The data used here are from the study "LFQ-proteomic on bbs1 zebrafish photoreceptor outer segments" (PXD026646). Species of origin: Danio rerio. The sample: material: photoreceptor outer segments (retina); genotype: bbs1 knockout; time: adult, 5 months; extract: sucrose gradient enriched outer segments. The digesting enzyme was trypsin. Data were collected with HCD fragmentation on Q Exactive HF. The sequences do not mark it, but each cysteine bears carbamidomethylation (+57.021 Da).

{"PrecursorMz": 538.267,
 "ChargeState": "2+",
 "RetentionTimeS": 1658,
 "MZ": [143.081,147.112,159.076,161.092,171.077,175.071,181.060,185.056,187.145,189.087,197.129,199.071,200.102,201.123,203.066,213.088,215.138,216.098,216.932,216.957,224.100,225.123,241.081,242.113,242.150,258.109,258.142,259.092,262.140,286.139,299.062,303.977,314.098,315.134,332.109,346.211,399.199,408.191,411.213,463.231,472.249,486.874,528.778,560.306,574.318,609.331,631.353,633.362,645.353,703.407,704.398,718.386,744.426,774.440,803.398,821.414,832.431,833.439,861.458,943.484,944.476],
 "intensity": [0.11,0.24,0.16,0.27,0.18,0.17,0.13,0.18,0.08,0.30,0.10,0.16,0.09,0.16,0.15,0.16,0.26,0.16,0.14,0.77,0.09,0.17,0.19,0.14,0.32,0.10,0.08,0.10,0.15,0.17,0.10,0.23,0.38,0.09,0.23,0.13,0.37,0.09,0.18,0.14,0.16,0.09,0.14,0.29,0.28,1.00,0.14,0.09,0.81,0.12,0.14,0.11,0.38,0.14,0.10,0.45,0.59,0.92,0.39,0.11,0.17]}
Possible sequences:
  DSEVALDAQK (prob. 99%)
Modifications: none
Chemical formula: C44H74N12O19
Matched intensity: 22%
Backbone bonds with an ion: 6 of 9
From protein: Leucine-rich PPR motif-containing protein, mitochondrial (lrpprc, A0A8N1TT16)
Species: Danio rerio
Residues whose order the peaks leave open: D1-S2, L6-D7, A8-Q9
Fragment assignments: 645.353 -> y6, 314.098 -> b3-18, 744.426 -> y7, 574.318 -> y5, 147.112 -> y1, 332.109 -> b3, 185.056 -> b2-18, 175.071 -> a2, 203.066 -> b2, 346.211 -> y3, 943.484 -> y9-17, 258.142 -> y2-17